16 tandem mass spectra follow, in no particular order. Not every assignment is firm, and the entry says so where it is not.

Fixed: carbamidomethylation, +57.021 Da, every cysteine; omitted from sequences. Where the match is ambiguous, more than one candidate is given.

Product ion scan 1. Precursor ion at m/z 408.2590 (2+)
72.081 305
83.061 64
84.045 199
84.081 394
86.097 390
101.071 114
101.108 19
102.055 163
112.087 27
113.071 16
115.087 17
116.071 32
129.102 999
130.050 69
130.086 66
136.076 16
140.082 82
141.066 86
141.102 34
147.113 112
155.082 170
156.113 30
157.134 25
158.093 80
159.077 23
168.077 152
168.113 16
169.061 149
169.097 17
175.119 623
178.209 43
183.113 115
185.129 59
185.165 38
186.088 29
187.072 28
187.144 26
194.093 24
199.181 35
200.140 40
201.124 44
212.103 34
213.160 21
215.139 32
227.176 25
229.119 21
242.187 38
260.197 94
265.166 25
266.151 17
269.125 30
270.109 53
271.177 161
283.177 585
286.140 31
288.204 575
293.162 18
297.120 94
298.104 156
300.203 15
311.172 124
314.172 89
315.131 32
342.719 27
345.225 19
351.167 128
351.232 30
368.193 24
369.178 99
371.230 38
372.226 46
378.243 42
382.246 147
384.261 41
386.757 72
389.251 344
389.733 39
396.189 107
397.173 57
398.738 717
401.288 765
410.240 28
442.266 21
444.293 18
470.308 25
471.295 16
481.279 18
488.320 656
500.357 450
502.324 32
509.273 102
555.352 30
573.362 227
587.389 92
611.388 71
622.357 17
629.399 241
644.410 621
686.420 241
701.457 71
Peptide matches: {"KGIN(deam)LIR at M+1": "strong, 90%"}
Formula: C36H67N11O10
Intensity explained: 28%
Cleavages seen: 5 of 6
Assigned peaks:
175.119  y1
288.204  y2
401.288  y3
629.399  y5
686.420  y6
158.093  y1-NH3
271.177  y2-NH3
384.261  y3-NH3
168.113  b2-H2O
169.097  b2-NH3
101.108  a1
286.140  internal GIN(deam)
84.081  imm(K-NH3)
86.097  imm(L/I)
112.087  imm(R-NH3)

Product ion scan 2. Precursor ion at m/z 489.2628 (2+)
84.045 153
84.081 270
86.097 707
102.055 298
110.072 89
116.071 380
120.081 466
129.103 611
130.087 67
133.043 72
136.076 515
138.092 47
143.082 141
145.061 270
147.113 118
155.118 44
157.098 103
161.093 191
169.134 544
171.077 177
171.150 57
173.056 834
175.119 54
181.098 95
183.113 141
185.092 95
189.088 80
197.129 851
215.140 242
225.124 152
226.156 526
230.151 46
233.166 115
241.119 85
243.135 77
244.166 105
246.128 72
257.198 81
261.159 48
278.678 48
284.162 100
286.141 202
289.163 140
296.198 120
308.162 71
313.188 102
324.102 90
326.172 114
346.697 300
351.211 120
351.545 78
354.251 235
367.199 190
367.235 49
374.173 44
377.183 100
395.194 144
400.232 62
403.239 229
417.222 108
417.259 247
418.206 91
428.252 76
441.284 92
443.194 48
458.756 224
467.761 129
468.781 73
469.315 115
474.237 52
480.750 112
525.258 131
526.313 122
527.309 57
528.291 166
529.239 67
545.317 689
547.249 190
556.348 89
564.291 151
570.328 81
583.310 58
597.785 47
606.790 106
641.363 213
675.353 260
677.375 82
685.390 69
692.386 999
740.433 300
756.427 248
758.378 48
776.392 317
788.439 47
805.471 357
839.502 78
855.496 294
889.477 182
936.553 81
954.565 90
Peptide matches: {"(ac)-ELFQNRK at M+1": "strong, 90%"}
Formula: C43H69N13O13
Intensity explained: 32%
Cleavages seen: 5 of 6
Assigned peaks:
147.113  y1
417.259  y3
545.317  y4
692.386  y5
346.697  y5^2
805.471  y6
403.239  y6^2
129.103  y1-H2O
130.087  y1-NH3
400.232  y3-NH3
527.309  y4-H2O
528.291  y4-NH3
788.439  y6-NH3
84.045  imm(E-H2O)
84.081  imm(K-NH3)
86.097  imm(L/I)
102.055  imm(E)
120.081  imm(F)

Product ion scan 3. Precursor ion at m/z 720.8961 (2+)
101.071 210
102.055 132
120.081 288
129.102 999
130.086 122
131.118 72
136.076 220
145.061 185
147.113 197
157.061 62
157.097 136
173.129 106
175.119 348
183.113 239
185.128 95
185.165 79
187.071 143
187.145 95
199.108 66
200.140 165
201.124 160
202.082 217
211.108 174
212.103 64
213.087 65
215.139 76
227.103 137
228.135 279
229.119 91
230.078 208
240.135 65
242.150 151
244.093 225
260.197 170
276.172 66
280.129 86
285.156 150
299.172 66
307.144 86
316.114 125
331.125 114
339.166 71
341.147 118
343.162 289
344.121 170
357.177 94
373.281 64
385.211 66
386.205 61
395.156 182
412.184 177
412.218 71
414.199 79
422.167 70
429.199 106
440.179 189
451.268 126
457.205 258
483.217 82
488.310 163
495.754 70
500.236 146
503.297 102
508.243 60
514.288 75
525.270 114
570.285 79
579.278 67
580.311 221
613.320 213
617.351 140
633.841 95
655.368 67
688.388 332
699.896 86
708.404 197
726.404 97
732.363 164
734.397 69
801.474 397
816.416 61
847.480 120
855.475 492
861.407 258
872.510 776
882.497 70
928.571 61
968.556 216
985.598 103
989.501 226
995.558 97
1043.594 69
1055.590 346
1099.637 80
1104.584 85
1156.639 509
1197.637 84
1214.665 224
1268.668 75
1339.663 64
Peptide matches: {"(ac)-LQTSIFKEYIR at M+1": "moderate, 75%", "(ac)-LQ(deam)TSIFKEYIR": "very weak, 10%"}
Deamidation and a 13C precursor both add about 1 Da.
Assigned peaks under the best match:
175.119  y1
451.268  y3
580.311  y4
708.404  y5
855.475  y6
968.556  y7
1055.590  y8
1156.639  y9
385.211  b3
633.841  y10-H2O^2
101.071  imm(Q)
102.055  imm(E)
120.081  imm(F)
136.076  imm(Y)

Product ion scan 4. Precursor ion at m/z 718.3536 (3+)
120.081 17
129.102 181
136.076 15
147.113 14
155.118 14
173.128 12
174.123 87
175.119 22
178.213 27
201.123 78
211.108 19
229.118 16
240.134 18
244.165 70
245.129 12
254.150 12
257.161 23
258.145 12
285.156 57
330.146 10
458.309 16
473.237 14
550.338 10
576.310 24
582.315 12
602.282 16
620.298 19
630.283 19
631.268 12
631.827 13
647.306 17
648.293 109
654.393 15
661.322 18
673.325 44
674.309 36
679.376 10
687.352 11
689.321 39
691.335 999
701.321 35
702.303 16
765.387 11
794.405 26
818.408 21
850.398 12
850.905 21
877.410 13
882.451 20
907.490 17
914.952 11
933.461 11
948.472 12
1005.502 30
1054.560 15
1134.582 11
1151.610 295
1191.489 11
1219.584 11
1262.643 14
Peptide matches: unassigned

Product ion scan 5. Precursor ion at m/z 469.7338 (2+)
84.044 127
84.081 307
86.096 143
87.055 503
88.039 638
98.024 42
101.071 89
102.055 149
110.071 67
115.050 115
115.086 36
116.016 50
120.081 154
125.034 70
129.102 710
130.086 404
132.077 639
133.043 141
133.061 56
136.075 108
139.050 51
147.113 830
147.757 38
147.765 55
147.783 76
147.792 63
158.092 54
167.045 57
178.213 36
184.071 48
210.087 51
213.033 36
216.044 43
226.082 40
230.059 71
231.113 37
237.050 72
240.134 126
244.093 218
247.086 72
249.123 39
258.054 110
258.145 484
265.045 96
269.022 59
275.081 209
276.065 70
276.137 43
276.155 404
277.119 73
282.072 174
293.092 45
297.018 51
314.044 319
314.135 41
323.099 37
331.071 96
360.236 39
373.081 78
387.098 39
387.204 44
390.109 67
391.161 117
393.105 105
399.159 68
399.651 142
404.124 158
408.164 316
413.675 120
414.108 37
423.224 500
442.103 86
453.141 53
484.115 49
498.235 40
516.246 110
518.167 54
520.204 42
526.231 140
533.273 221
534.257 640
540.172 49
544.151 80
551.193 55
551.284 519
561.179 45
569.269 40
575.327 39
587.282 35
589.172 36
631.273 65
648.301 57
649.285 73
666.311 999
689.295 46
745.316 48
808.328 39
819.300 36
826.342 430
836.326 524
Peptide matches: no reliable match

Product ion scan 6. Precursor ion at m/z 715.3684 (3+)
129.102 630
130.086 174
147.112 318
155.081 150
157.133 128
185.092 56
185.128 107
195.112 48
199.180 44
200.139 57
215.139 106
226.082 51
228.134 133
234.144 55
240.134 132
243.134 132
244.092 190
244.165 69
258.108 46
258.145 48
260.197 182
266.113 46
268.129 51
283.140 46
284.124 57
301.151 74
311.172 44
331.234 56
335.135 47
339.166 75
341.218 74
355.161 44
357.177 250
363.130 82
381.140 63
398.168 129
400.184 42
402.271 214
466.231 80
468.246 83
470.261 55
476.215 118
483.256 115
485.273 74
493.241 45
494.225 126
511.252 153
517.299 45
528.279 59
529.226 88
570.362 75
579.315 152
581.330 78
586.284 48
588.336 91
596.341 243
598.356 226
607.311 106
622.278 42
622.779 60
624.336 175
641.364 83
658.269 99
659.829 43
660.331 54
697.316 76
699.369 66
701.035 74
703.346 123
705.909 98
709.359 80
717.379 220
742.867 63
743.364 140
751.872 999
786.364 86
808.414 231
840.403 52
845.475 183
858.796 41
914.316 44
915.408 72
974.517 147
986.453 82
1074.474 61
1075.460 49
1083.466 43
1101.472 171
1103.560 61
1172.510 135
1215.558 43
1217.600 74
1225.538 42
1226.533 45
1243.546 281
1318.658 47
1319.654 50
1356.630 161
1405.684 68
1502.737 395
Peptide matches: none found

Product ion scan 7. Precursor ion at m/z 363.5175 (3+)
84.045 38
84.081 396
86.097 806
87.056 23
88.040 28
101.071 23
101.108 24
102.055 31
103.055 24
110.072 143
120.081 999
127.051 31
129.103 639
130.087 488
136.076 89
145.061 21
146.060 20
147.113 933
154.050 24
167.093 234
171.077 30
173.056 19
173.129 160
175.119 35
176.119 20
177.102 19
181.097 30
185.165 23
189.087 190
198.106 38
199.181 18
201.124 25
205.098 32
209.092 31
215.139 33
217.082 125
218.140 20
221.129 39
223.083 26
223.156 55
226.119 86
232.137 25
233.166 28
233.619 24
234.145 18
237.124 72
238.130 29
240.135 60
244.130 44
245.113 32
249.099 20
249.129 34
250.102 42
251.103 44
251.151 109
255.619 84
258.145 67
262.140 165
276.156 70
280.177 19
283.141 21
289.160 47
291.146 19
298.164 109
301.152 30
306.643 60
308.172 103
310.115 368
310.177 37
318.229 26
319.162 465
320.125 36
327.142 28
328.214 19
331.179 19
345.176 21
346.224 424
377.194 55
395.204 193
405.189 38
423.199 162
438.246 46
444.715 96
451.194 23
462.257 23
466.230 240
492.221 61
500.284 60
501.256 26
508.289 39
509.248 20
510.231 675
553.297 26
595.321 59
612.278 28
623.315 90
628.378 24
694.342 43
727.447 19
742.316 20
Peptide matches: {"KEHN(deam)LDMAK at M+2": "strong, 95%"}
Formula: C45H75N13O16S
Intensity explained: 45%
Cleavages seen: 5 of 8
Assigned peaks:
147.113  y1
258.145  b2
395.204  b3
198.106  b3^2
510.231  b4
255.619  b4^2
623.315  b5
129.103  y1-H2O
130.087  y1-NH3
201.124  y2-NH3
331.179  y3-H2O
240.135  b2-H2O
377.194  b3-H2O
492.221  b4-H2O
101.108  a1
595.321  a5
84.045  imm(E-H2O)
84.081  imm(K-NH3)
86.097  imm(L/I)
88.040  imm(D)
102.055  imm(E)
110.072  imm(H)

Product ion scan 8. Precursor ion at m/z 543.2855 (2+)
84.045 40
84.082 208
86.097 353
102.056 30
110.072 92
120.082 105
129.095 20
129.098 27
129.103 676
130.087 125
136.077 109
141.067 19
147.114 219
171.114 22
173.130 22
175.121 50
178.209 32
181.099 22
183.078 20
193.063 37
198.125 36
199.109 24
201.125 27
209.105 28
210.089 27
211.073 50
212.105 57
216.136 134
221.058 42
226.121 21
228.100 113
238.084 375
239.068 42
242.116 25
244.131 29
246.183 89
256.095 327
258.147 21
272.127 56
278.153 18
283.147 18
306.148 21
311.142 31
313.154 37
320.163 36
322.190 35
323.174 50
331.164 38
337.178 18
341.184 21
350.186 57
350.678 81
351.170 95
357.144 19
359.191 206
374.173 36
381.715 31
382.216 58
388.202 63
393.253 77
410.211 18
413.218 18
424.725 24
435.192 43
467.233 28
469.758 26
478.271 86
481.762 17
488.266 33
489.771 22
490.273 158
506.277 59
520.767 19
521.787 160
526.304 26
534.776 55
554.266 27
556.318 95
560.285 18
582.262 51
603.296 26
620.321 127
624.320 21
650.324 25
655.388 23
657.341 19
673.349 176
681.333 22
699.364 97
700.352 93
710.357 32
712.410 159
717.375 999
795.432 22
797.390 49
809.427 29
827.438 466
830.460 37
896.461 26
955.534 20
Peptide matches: {"(ac)-SKDGVYFVK at M+1": "strong, 90%"}
Formula: C51H77N11O15
Intensity explained: 33%
Cleavages seen: 8 of 8
Assigned peaks:
147.114  y1
246.183  y2
393.253  y3
556.318  y4
655.388  y5
712.410  y6
827.438  y7
955.534  y8
478.271  y8^2
258.147  b2
129.103  y1-H2O
130.087  y1-NH3
809.427  y7-H2O
469.758  y8-NH3^2
102.056  a1
272.127  internal DGV
320.163  internal GVY
410.211  internal VYF
435.192  internal DGVY
467.233  internal GVYF
84.082  imm(K-NH3)
120.082  imm(F)
136.077  imm(Y)

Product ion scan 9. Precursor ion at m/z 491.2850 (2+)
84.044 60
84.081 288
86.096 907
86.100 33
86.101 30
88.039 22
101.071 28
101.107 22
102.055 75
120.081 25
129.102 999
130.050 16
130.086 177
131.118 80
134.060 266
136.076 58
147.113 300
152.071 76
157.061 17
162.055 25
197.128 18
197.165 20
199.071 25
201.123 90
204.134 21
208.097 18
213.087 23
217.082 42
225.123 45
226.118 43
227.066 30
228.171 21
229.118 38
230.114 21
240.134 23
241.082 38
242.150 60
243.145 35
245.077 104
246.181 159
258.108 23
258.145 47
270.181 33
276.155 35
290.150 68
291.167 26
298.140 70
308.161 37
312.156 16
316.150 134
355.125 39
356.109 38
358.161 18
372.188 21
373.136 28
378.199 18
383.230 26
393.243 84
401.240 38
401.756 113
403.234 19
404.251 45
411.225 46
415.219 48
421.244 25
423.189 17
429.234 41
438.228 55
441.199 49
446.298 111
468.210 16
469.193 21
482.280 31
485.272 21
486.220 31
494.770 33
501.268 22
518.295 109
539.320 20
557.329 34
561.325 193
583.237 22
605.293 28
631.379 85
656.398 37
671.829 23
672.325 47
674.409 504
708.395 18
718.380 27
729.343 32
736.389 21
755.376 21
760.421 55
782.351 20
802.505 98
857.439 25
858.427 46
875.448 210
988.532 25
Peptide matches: {"(ac)-KHISN(deam)IVK": "weak, 45%", "(ac)-KHISN(deam)VIK": "very weak, 25%"}
The order of two neighbouring residues is in doubt.
Assigned peaks under the best match:
147.113  y1
246.181  y2
561.325  y5
674.409  y6
308.161  b2
421.244  b3
312.156  b5^2
736.389  b6
129.102  y1-H2O
130.086  y1-NH3
228.171  y2-H2O
656.398  y6-H2O
290.150  b2-H2O
403.234  b3-H2O
605.293  b5-H2O
718.380  b6-H2O
393.243  a3
708.395  a6
482.280  prec-H2O^2
298.140  internal ISN(deam)-H2O
316.150  internal ISN(deam)
415.219  internal SN(deam)IV
429.234  internal ISN(deam)I
84.081  imm(K-NH3)
86.096  imm(L/I)
101.107  imm(K)

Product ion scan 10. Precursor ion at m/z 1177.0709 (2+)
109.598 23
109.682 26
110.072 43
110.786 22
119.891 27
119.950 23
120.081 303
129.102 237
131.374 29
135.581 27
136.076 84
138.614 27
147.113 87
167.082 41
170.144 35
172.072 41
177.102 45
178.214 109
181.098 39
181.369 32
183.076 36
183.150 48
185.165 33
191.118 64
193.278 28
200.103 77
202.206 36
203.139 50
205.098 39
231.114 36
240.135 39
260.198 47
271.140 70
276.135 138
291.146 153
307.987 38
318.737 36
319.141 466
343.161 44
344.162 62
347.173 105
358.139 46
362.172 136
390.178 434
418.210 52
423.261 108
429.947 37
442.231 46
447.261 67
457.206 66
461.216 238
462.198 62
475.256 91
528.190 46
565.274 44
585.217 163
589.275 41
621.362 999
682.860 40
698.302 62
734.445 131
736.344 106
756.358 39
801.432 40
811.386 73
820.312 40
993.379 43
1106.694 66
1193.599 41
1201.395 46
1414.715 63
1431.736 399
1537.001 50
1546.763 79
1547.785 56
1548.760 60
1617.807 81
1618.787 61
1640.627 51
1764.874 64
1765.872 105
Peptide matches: none found

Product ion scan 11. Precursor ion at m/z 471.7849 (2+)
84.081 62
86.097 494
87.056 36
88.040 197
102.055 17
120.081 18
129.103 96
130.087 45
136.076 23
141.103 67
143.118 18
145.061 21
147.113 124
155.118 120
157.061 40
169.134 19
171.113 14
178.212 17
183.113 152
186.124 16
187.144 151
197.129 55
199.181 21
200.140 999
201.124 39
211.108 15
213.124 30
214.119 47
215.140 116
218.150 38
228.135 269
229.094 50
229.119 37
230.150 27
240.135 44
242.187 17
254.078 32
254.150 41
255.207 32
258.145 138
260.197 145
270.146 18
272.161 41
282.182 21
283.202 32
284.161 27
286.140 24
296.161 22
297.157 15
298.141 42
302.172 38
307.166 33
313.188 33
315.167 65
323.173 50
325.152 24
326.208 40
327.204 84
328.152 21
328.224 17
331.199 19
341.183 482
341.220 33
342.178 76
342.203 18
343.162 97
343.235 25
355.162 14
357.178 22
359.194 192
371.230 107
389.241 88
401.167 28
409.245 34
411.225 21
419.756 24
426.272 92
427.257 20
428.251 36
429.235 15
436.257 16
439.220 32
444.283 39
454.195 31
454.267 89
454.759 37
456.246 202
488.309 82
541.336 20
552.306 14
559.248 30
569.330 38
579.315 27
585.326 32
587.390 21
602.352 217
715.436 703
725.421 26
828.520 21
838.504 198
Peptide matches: {"(ac)-KGVEINLK": "very strong, 99%"}
Formula: C42H75N11O13
Mass error: +0.7 ppm
Intensity explained: 46%
Cleavages seen: 7 of 7
Assigned peaks:
147.113  y1
260.197  y2
715.436  y6
171.113  b1
228.135  b2
327.204  b3
456.246  b4
569.330  b5
129.103  y1-H2O
130.087  y1-NH3
242.187  y2-H2O
211.108  b2-NH3
439.220  b4-NH3
552.306  b5-NH3
143.118  a1
200.140  a2
428.251  a4
541.336  a5
201.124  internal VE-CO
229.119  internal VE
286.140  internal GVE
341.220  internal INL
342.203  internal VEI
357.178  internal EIN
84.081  imm(K-NH3)
86.097  imm(L/I)
87.056  imm(N)
102.055  imm(E)

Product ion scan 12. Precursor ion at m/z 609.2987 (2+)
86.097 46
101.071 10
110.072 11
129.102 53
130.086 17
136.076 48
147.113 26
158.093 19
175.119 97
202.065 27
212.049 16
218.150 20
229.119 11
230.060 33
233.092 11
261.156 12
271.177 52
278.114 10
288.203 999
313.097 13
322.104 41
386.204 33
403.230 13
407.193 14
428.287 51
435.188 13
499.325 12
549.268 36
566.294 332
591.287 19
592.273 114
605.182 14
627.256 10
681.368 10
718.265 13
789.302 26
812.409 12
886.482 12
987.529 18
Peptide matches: {"FN(deam)LFEYN(deam)LR": "strong, 95%"}
Formula: C58H80N12O17
Mass error: +5.3 ppm
Intensity explained: 73%
Cleavages seen: 4 of 8
Assigned peaks:
175.119  y1
288.203  y2
403.230  y3
566.294  y4
158.093  y1-NH3
271.177  y2-NH3
386.204  y3-NH3
549.268  y4-NH3
229.119  internal N(deam)L
261.156  internal LF
86.097  imm(L/I)
136.076  imm(Y)

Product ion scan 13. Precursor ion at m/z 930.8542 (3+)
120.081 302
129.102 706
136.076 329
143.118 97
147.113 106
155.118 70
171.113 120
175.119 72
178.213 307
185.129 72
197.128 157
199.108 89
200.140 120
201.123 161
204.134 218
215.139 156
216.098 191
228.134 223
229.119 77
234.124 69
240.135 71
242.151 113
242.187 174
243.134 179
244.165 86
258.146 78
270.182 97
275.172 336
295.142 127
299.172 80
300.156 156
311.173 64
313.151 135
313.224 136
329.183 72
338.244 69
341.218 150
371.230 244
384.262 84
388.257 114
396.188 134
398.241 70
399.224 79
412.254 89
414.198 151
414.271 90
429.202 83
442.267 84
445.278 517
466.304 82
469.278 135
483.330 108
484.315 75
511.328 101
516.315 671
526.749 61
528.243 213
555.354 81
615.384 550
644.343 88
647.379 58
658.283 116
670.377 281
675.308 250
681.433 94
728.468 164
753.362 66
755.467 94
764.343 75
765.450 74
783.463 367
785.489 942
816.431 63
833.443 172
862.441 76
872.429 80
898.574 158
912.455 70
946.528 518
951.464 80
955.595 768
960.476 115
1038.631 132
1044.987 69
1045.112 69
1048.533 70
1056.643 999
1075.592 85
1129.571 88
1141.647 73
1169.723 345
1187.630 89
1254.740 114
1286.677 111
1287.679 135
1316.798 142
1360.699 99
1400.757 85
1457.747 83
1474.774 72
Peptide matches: {"LKEIADIYPTNTNFLTGIGIVAGLAGK at M+1": "weak, 60%", "LKEIADIYPTN(deam)TNFLTGIGIVAGLAGK": "very weak, 25%"}
Deamidation and a 13C precursor both add about 1 Da.
Assigned peaks under the best match:
147.113  y1
204.134  y2
275.172  y3
388.257  y4
445.278  y5
516.315  y6
615.384  y7
728.468  y8
785.489  y9
898.574  y10
955.595  y11
1056.643  y12
1169.723  y13
1316.798  y14
242.187  b2
371.230  b3
484.315  b4
555.354  b5
670.377  b6
783.463  b7
946.528  b8
129.102  y1-H2O
258.146  y3-NH3
1038.631  y12-H2O
466.304  b4-H2O
765.450  b7-H2O
755.467  a7
143.118  internal GI-CO
171.113  internal GI
185.129  internal IA
197.128  internal LT-H2O
199.108  internal PT
201.123  internal DI-CO
215.139  internal LT
216.098  internal TN
228.134  internal GIG
229.119  internal DI
242.151  internal AGL
243.134  internal EI
270.182  internal GIV
295.142  internal PTN-H2O
299.172  internal GLAG
300.156  internal IAD
313.151  internal PTN
329.183  internal TGIG
341.218  internal GIGI
414.198  internal PTNT
429.202  internal EIAD
442.267  internal KEIA
528.243  internal PTNTN
675.308  internal PTNTNF
120.081  imm(F)
136.076  imm(Y)

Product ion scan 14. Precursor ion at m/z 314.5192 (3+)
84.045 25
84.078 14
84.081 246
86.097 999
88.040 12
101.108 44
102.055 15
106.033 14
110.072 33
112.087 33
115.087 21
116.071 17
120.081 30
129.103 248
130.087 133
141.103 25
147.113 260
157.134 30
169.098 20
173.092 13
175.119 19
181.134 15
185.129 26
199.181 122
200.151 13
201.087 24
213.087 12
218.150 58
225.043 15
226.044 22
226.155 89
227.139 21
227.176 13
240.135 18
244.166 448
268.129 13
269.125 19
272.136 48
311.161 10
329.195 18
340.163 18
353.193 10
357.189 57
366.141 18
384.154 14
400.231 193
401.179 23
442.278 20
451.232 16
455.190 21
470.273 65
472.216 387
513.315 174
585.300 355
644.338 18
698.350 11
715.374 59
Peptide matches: none found

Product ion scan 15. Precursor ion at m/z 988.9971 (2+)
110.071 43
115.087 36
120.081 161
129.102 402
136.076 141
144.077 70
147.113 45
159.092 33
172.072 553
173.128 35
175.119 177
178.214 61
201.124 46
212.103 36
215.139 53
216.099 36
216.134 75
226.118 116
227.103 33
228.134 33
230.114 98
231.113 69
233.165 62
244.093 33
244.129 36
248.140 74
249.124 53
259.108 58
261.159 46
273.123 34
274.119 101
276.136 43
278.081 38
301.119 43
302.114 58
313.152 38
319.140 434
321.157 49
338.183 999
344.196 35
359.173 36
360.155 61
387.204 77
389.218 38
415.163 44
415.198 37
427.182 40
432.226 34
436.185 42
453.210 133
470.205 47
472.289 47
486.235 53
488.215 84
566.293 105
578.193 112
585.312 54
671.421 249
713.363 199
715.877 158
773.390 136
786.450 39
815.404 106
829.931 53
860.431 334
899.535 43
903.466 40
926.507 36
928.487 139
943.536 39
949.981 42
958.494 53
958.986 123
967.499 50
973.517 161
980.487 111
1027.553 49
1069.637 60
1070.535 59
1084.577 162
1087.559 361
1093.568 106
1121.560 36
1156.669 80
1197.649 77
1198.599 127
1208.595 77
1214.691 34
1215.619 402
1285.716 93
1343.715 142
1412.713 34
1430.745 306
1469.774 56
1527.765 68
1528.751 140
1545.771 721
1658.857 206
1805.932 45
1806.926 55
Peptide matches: {"(ac)-Q(deam)FIDSKQNLFFLDYR": "strong, 90%"}
Formula: C93H133N21O27
Mass error: +5.9 ppm
Intensity explained: 53%
Cleavages seen: 14 of 14
Assigned peaks:
175.119  y1
338.183  y2
453.210  y3
566.293  y4
713.363  y5
860.431  y6
973.517  y7
1087.559  y8
1215.619  y9
1343.715  y10
1430.745  y11
715.877  y11^2
1545.771  y12
773.390  y12^2
1658.857  y13
829.931  y13^2
1805.932  y14
903.466  y14^2
321.157  y2-NH3
436.185  y3-NH3
1070.535  y8-NH3
1198.599  y9-NH3
1527.765  y12-H2O
1528.751  y12-NH3
301.119  b2-H2O
980.487  prec-NH3^2
216.134  internal SK
228.134  internal NL
233.165  internal FI-CO
261.159  internal FI
344.196  internal SKQ
120.081  imm(F)
136.076  imm(Y)
1806.926  y14+i

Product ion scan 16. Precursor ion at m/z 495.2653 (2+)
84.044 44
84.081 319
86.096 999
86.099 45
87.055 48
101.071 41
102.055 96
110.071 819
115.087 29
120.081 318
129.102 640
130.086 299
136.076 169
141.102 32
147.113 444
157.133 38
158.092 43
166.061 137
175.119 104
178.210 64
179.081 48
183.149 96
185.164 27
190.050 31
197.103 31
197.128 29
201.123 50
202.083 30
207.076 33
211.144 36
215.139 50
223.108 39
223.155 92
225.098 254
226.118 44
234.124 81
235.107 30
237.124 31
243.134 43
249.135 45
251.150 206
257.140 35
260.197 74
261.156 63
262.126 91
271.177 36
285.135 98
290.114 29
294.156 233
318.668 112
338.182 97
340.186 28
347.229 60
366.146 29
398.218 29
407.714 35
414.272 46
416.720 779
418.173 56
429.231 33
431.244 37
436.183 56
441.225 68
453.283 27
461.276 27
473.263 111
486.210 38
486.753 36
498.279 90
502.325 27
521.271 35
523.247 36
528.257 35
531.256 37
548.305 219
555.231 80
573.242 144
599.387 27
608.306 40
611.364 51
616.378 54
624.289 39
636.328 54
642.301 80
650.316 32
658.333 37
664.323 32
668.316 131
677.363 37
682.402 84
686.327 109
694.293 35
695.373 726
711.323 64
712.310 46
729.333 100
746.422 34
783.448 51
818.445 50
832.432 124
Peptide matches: {"(ac)-IHFSNSIK at M+2": "strong, 90%"}
Formula: C45H70N12O13
Intensity explained: 57%
Cleavages seen: 7 of 7
Assigned peaks:
147.113  y1
260.197  y2
347.229  y3
461.276  y4
548.305  y5
695.373  y6
832.432  y7
416.720  y7^2
129.102  y1-H2O
130.086  y1-NH3
677.363  y6-H2O
407.714  y7-H2O^2
201.123  internal SI
202.083  internal SN
235.107  internal FS
257.140  internal HF-CO
285.135  internal HF
436.183  internal FSNS
486.210  internal HFSN
84.081  imm(K-NH3)
86.096  imm(L/I)
87.055  imm(N)
110.071  imm(H)
120.081  imm(F)

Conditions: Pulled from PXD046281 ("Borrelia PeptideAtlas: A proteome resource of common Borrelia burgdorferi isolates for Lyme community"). Sample from Borreliella burgdorferi.